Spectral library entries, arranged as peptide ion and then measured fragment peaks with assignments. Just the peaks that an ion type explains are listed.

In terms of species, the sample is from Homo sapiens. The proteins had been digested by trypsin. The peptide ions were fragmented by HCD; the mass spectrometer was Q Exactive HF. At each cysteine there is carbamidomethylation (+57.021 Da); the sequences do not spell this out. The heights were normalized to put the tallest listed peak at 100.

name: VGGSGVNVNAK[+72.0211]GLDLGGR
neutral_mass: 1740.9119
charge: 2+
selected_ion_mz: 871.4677
peak_list:
  1072.574: 100  # y10
  1285.690: 94  # y12
  687.378: 71  # y7
  402.247: 61  # y4
  887.491: 50  # y8
  958.535: 39  # y9
  358.172: 26  # b5
  214.119: 25  # b3
  289.164: 24  # y3
Estimated confidence: 0.90

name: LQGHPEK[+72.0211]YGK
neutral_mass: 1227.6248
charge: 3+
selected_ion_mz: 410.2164
peak_list:
  793.410: 100  # y6
  549.769: 48  # y9-NH3(2+)
  427.219: 37  # PEK[+72.0211] internal
  567.312: 24  # y4
  204.134: 22  # y2
  549.268: 18  # y9-H2O(2+)
  696.359: 16  # y5
  367.196: 16  # y3
  397.207: 14  # y6(2+)
  323.145: 14  # QGH internal
  465.737: 11  # y7(2+)
  590.281: 11  # PEK[+72.0211]Y internal
  227.102: 6  # PE internal
Estimated confidence: 0.90